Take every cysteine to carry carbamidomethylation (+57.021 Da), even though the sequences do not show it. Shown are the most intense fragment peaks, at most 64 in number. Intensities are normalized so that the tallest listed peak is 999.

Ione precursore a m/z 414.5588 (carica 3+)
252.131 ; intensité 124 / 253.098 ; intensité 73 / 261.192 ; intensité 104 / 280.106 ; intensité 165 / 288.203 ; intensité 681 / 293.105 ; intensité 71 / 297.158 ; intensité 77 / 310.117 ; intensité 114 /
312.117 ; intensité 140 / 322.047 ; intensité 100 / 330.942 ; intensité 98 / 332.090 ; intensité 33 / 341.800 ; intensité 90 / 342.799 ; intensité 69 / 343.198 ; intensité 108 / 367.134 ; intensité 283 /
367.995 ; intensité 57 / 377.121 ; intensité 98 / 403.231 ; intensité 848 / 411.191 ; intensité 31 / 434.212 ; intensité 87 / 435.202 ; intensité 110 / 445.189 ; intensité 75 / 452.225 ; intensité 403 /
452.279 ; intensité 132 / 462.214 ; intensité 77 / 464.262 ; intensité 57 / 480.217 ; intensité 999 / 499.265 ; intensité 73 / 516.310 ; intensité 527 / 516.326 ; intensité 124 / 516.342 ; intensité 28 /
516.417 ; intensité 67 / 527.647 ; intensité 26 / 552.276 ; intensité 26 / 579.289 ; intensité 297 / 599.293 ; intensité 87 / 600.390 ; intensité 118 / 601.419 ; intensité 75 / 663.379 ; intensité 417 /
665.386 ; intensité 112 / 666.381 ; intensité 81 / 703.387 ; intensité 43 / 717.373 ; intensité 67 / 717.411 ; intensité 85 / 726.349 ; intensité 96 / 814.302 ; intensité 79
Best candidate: DHGGLVFIDLR
Certainty: 99%
Alternative assignments: none found
Formula: C56H88N16O16
Error: -1.5 ppm
Explained intensity: 62%
Bond coverage: 8 of 10
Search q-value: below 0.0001
Protein: Aspartate--tRNA(Asp/Asn) ligase (aspS, Q9A734)
Taxon: Caulobacter vibrioides
Precursor neutral mass: 1240.655 Da
Order not shown by the fragments: D1-H2, L10-R11
Peak identities: 253.098 (b2), 288.203 (y2), 310.117 (b3), 367.134 (b4), 403.231 (y3), 452.225 (a5), 462.214 (b5-H2O), 480.217 (b5), 516.310 (y4), 579.289 (b6), 663.379 (y5), 726.349 (b7)

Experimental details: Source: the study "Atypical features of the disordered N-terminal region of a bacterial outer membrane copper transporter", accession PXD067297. Origin (species): Caulobacter vibrioides NA1000. Conditions of this sample: strain: NA1000; medium: PYE. The sample was digested using trypsin. Spectrometer: timsTOF Pro.